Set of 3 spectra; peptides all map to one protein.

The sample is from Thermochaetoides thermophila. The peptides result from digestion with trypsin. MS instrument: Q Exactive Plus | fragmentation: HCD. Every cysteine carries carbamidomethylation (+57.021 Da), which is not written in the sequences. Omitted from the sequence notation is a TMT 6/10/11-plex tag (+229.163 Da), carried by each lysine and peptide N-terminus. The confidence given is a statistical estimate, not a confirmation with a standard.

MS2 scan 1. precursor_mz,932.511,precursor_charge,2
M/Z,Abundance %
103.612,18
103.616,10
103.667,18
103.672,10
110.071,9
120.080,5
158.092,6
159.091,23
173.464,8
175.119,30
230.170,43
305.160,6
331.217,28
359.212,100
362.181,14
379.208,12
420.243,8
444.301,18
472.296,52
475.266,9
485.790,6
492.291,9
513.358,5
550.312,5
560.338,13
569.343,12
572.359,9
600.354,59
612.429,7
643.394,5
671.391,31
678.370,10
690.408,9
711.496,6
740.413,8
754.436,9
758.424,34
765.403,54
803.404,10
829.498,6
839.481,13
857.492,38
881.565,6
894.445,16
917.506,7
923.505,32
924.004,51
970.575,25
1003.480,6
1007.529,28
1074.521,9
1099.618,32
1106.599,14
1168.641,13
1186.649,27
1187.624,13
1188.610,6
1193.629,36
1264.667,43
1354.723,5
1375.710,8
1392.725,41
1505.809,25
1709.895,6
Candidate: EIQASVLESWLGFR (confidence 99%)
Peak assignments: y1 +R (175.12), y3 +GF (379.21), y4 +L (492.29), y5 +W (678.37), y6 +S (765.40), y7 +E (894.45), y8 +L (1007.53), y9 +V (1106.60), y10 +S (1193.63), y11 +A (1264.67), y12 +Q (1392.73), y13 +I (1505.81), b1 +E (359.21), b2 +I (472.30), b3 +Q (600.35), b4 +A (671.39), b5 +S (758.42), b6 +V (857.49), b7 +L (970.58), b8 +E (1099.62), b9 +S (1186.65), y1-NH3 (158.09), y2-NH3 (305.16), y3-NH3 (362.18), y4-NH3 (475.27), y12-NH3 (1375.71), b5-H2O (740.41), b6-H2O (839.48), b9-H2O (1168.64), b10-H2O (1354.72), a1 (331.22), a2 (444.30), a3 (572.36), a4 (643.39), a6 (829.50), prec-H2O(2+) (923.51), prec-NH3(2+) (924.00), F immonium (120.08), W immonium (159.09), cleaved tag (230.17)

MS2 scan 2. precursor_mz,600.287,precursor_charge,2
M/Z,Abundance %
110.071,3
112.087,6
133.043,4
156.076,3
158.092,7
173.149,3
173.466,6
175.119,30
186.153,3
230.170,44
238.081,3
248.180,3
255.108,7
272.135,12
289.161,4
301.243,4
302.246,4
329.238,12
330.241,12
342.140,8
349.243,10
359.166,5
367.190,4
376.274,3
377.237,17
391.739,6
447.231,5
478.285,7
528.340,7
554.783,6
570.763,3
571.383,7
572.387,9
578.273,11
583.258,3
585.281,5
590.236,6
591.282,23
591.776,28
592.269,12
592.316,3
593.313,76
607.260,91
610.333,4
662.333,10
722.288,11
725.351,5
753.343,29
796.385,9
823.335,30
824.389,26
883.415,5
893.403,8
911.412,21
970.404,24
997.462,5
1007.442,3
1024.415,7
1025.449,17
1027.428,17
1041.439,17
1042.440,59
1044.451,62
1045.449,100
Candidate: FTDCASNR (confidence 99%)
Peak assignments: y1 +R (175.12), y2 +N (289.16), y4 +AS (447.23), y5 +C (607.26), y6 +D (722.29), y7 +T (823.34), b1 +F (377.24), b2 +T (478.29), b3 +D (593.31), b4 +C (753.34), b6 +AS (911.41), b7 +N (1025.45), y1-NH3 (158.09), y2-NH3 (272.14), y3-NH3 (359.17), y5-NH3 (590.24), b6-H2O (893.40), b7-H2O (1007.44), a1 (349.24), a4 (725.35), a6 (883.42), a7 (997.46), prec-H2O(2+) (591.28), prec-NH3(2+) (591.78), R-NH3 immonium (112.09), C(cam) immonium (133.04), cleaved tag (230.17)

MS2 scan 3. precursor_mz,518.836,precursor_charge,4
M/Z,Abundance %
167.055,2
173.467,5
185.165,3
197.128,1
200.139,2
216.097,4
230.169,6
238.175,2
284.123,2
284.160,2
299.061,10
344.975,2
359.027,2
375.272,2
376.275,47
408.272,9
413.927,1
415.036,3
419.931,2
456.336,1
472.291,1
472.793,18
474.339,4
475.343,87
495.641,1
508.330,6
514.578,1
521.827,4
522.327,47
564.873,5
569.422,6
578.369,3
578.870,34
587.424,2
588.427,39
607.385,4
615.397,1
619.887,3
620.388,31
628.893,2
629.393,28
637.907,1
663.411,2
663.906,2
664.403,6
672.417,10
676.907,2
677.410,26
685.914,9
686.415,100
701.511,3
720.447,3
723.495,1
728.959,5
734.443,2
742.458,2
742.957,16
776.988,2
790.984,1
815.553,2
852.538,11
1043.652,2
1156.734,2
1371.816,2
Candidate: IKDEVITNILVK (confidence 99%)
Peak assignments: y1 +K (376.28), y2 +V (475.34), y2(2+) (238.18), y3 +L (588.43), y4 +I (701.51), b3(2+) +IKD (408.27), b4(2+) +E (472.79), b5 +V (1043.65), b5(2+) (522.33), b6 +I (1156.73), b6(2+) (578.87), b7(2+) +T (629.39), b8 +N (1371.82), b8(2+) (686.42), b9(2+) +I (742.96), b7-H2O(2+) (620.39), b8-H2O(2+) (677.41), b9-NH3(2+) (734.44), b10-NH3(2+) (790.98), prec-NH3(4+) (514.58), int TN (216.10), cleaved tag (230.17)

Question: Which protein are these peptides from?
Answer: Eukaryotic translation initiation factor 3 subunit K (CTHT_0019100, G0S2Z7, Chaetomium thermophilum).

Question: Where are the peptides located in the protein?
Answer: FTDCASNR (43-50), IKDEVITNILVK (71-82), EIQASVLESWLGFR (175-188).

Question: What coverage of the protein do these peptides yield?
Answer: The protein has 247 residues and they cover 34 of them (14%).